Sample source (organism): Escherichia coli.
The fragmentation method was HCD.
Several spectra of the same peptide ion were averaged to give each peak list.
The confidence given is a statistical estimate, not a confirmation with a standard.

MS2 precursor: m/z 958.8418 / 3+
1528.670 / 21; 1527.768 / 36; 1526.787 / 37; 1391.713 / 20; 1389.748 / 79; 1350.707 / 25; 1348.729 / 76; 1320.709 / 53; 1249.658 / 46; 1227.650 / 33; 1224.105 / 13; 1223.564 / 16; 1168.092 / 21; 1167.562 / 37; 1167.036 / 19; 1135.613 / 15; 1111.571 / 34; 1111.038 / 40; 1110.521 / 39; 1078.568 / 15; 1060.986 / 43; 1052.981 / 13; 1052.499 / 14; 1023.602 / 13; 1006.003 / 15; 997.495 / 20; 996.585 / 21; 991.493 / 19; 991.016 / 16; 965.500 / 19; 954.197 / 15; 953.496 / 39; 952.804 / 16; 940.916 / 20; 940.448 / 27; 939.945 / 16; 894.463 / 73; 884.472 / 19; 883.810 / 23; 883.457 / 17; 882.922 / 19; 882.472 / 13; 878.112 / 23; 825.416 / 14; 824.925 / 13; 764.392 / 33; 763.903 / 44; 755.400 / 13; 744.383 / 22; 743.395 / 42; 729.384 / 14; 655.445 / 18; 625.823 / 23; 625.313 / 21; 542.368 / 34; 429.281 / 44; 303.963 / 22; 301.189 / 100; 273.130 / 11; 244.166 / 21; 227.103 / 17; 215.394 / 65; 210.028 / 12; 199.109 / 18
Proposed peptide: PEPVRTVDALGNVHYDDNQVILKGPK
Conf.: 99%
Modified residues: none; Chemical formula: C127H204N36O40; Explained intensity: 65%; Backbone bonds with an ion: 17 of 25
Identified fragments:
1528.670 / 21 (?); 1527.768 / 36 (y13 iso1); 1526.787 / 37 (y13); 1391.713 / 20 (?); 1389.748 / 79 (y12); 1350.707 / 25 (?); 1348.729 / 76 (b13); 1320.709 / 53 (a13); 1249.658 / 46 (b12); 1227.650 / 33 (?); 1224.105 / 13 (?); 1223.564 / 16 (?); 1168.092 / 21 (?); 1167.562 / 37 (?); 1167.036 / 19 (b21^2+); 1135.613 / 15 (b11); 1111.571 / 34 (?); 1111.038 / 40 (b20^2+ iso1); 1110.521 / 39 (b20^2+); 1078.568 / 15 (b10); 1060.986 / 43 (b19^2+); 1052.981 / 13 (?); 1052.499 / 14 (b19-NH3^2+); 1023.602 / 13 (?); 1006.003 / 15 (?); 997.495 / 20 (?); 996.585 / 21 (y9); 991.493 / 19 (?); 991.016 / 16 (y18^2+); 965.500 / 19 (b9); 954.197 / 15 (?); 953.496 / 39 (?); 952.804 / 16 (p-H2O^3+); 940.916 / 20 (?); 940.448 / 27 (b17^2+ iso1); 939.945 / 16 (b17^2+); 894.463 / 73 (b8); 884.472 / 19 (?); 883.810 / 23 (?); 883.457 / 17 (?); 882.922 / 19 (?); 882.472 / 13 (b16^2+); 878.112 / 23 (?); 825.416 / 14 (b15^2+ iso1); 824.925 / 13 (b15^2+); 764.392 / 33 (y13^2+ iso1); 763.903 / 44 (y13^2+); 755.400 / 13 (y13-NH3^2+); 744.383 / 22 (?); 743.395 / 42 (b14^2+); 729.384 / 14 (?); 655.445 / 18 (y6); 625.823 / 23 (b12^2+ iso1); 625.313 / 21 (b12^2+); 542.368 / 34 (y5); 429.281 / 44 (y4); 303.963 / 22 (?); 301.189 / 100 (y3); 273.130 / 11 (?); 244.166 / 21 (y2); 227.103 / 17 (b2); 215.394 / 65 (?); 210.028 / 12 (?); 199.109 / 18 (a2)